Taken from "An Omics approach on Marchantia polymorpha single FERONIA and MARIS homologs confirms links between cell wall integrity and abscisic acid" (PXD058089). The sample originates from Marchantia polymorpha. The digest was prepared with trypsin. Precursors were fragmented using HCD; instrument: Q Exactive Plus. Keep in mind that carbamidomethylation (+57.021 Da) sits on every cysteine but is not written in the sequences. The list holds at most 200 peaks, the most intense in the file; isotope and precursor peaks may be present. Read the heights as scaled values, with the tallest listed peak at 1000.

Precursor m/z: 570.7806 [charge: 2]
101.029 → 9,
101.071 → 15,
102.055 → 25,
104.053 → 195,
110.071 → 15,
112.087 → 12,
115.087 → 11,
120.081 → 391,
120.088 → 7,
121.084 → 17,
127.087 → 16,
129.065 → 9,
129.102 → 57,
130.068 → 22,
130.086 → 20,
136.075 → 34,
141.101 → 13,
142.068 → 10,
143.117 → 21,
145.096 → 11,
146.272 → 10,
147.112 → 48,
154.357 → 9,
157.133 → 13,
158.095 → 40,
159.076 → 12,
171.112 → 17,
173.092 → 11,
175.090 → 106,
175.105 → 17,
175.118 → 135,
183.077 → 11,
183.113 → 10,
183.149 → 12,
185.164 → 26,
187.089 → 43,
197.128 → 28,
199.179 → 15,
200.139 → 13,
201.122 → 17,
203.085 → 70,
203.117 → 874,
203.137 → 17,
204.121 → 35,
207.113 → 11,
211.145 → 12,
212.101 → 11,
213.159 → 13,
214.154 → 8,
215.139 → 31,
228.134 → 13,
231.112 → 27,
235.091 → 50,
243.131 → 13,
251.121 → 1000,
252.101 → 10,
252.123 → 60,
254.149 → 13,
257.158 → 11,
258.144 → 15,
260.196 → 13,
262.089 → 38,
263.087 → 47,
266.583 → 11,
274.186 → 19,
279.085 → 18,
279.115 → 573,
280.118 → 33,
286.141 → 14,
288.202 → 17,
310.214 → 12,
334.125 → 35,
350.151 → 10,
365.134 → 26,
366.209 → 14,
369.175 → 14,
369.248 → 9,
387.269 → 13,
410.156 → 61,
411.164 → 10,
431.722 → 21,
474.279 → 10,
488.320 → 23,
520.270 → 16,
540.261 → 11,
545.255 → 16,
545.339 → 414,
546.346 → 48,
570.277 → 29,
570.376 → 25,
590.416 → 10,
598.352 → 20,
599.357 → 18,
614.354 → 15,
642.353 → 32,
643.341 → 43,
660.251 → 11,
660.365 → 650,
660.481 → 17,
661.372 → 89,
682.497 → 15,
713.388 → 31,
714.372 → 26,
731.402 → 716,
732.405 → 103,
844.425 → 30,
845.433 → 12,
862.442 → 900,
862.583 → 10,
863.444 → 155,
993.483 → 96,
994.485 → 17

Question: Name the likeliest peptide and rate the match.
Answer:
#1 FMMAN[Deamidated]GTLVR 0.99

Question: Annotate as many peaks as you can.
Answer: 104.053: immonium M, 112.087: immonium R-NH3, 120.081: immonium F, 121.084: immonium F isotope, 159.076: internal GT, 175.090: internal MA-CO, 175.118: y1, 185.164: internal LV-CO, 197.128: internal TL-H2O, 203.085: internal MA, 213.159: internal LV, 215.139: internal TL, 235.091: internal MM-CO, 251.121: a2, 252.123: a2 isotope, 257.158: y2-NH3, 263.087: internal MM, 274.186: y2, 279.115: b2, 280.118: b2 isotope, 334.125: internal MMA, 366.209: y7++, 387.269: y3, 410.156: b3, 431.722: y8++, 488.320: y4, 545.339: y5, 546.346: y5 isotope, 642.353: y6-H2O, 643.341: y6-NH3, 660.365: y6, 661.372: y6 isotope, 713.388: y7-H2O, 714.372: y7-NH3, 731.402: y7, 732.405: y7 isotope, 844.425: y8-H2O, 845.433: y8-H2O isotope, 862.442: y8, 863.444: y8 isotope, 993.483: y9, 994.485: y9 isotope

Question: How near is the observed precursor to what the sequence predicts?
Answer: Theoretical m/z = 570.7806, thus error = -0.1 ppm.

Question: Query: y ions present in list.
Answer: y1, y2, y3, y4, y5, y6, y7, y8 and y9.

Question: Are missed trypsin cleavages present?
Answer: None present.